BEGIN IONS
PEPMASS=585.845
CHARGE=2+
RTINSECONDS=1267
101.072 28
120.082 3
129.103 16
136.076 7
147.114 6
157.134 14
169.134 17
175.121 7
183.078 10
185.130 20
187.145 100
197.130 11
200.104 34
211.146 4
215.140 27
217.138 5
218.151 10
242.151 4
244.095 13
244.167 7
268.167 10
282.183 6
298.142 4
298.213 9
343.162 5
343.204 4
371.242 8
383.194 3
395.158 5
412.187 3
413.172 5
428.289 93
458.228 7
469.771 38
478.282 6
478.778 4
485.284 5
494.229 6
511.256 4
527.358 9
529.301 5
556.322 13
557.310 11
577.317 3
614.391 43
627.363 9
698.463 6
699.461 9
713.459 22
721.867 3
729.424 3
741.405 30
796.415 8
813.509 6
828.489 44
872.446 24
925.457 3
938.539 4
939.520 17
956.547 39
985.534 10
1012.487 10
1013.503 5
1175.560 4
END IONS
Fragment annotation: 147.114 (y1 +K); 218.151 (y2 +A); 428.289 (y4 +PL); 527.358 (y5 +V); 614.391 (y6 +S); 713.459 (y7 +V); 828.489 (y8 +D); 956.547 (y9 +Q); 478.778 (y9++); 215.140 (b2 +TL); 343.204 (b3 +Q); 458.228 (b4 +D); 129.103 (y1-H2O); 938.539 (y9-H2O); 939.520 (y9-NH3); 469.771 (y9-H2O++); 197.130 (b2-H2O); 187.145 (a2); 211.146 (int. PL); 242.151 (int. LQ); 244.095 (int. QD); 282.183 (int. PLA); 343.162 (int. QDV); 101.072 (imm. Q)
Top hit: TLQDVSVPLAK
Confidence: 99%
PTMs: none
Calculated mass: 1169.6656 Da
Explained intensity: 61%
Source protein: FAD-dependent pyridine nucleotide-disulfide oxidoreductase (DEACI_1029, A0A8S0XAV8)
Position in protein: 51-61
Order taken from the database: T1-L2, P8-L9
Another precursor seems to contribute: ALLMNAANPVR [z=2] - 175.121 (y1); 185.130 (b2); 298.213 (b3); 371.242 (y3); 485.284 (y4); 556.322 (y5); 627.363 (y6); 741.405 (y7); 872.446 (y8); 985.534 (y9)

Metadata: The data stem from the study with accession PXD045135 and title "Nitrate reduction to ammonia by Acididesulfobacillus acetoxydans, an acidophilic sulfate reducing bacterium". organism=Acididesulfobacillus acetoxydans. Recorded for this sample: strain: DSM 29876; material: cells; medium: anoxic basal medium with glycerol and yeast extract; time: mid-exponential phase; treatment: nitrate as electron acceptor (20 mM nitrate). The protease used was trypsin. The measurements used Orbitrap Exploris 480 as the mass spectrometer and HCD for fragmentation.